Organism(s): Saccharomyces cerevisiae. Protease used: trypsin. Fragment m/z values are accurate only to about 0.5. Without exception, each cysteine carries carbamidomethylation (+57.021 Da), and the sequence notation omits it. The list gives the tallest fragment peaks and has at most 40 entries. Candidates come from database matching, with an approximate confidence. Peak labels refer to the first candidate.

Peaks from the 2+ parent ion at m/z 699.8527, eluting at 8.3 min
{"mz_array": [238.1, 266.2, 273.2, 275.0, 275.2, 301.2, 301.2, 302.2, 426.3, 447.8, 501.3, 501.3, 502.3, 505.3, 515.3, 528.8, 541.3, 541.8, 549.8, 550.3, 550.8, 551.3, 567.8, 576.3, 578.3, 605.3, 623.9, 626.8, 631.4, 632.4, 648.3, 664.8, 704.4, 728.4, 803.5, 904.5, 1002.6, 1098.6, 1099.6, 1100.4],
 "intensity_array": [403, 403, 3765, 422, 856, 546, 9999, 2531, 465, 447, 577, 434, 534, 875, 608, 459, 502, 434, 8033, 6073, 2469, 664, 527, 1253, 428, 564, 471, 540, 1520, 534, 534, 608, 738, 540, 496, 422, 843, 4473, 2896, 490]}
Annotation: a2 273.2, b2 301.2, b8(2+) 447.8, y10(2+) 501.3, y5 505.3, y11(2+) 549.8, y6 576.3, b5-18 578.3, b12(2+) 626.8, y12(2+) 631.4, y7 704.4, y8 803.5, y9 904.5, y11 1098.6, y11 isotope 1099.6
Best match: HYPPTVQAGEATK
Assignment confidence: firm, 99%
Cleavages seen: 9 of 12
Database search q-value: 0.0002
Source protein: Profilin (PFY1, P07274)
Protein positions: 100-112
Measured neutral mass: 1397.691 Da
Specificity: one end was not made by the enzyme
Order not fixed by the main ion series: G9-T12